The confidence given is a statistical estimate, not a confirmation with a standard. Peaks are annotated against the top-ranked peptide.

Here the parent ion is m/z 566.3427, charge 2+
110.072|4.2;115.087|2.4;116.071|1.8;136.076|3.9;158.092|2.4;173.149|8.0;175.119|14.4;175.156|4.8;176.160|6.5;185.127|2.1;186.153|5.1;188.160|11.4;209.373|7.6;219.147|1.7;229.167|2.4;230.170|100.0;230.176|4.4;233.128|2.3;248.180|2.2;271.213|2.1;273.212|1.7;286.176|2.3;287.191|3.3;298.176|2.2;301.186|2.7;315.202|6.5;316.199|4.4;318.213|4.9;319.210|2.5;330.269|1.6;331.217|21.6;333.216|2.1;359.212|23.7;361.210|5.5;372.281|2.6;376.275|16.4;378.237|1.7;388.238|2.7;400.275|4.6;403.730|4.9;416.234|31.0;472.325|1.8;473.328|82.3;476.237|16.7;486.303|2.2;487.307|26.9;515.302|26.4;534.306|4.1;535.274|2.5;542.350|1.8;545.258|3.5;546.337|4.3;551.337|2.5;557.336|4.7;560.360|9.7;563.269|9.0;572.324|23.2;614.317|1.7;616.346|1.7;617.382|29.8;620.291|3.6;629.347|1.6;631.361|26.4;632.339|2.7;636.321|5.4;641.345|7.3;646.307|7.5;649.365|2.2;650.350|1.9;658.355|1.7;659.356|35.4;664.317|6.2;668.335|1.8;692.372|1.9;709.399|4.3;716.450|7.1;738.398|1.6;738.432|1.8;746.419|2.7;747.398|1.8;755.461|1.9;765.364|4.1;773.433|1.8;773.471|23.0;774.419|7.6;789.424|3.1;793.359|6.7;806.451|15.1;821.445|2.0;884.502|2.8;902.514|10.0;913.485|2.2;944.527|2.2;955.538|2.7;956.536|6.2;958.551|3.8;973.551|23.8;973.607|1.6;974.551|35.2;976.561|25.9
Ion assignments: 376.275: y1 +K[TMT6plex] | 473.328: y2 +P | 560.360: y3 +S | 617.382: y4 +G | 716.450: y5 +V | 773.471: y6 +G | 359.212: b1 +[TMT6plex]-E | 416.234: b2 +G | 515.302: b3 +V | 572.324: b4 +G | 659.356: b5 +S | 542.350: y3-H2O | 755.461: y6-H2O | 378.237: y6-H2O^2 | 641.345: b5-H2O | 738.398: b6-H2O | 331.217: a1 | 388.238: a2 | 487.307: a3 | 631.361: a5 | 557.336: precursor-H2O^2 | 230.170: intact tag
Candidate: [TMT6plex]-EGVGSPK[TMT6plex]
Confidence: very high
Modifications: a TMT 6/10/11-plex tag on the N-terminus and a TMT 6/10/11-plex tag on K7
Molecular formula: C44[13C]8H88N10[15N]2O15
Precursor mass error: +0.6 ppm
Explained intensity: 56%
Cleavages seen: 6 of 6
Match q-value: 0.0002
From protein: E3 ubiquitin-protein ligase UBR4 (UBR4, Q5T4S7)
Species: Homo sapiens
Order not shown by the fragments: none

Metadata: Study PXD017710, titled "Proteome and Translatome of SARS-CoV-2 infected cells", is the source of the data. Taxon: Homo sapiens. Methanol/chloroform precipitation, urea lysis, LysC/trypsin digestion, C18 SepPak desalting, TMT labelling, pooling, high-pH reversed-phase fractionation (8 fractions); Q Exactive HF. Conditions of this sample: run type: fraction series; material: cells; fraction: 3. Enzymatic digestion was performed using trypsin. Mass spectrometer Q Exactive HF, fragmentation HCD.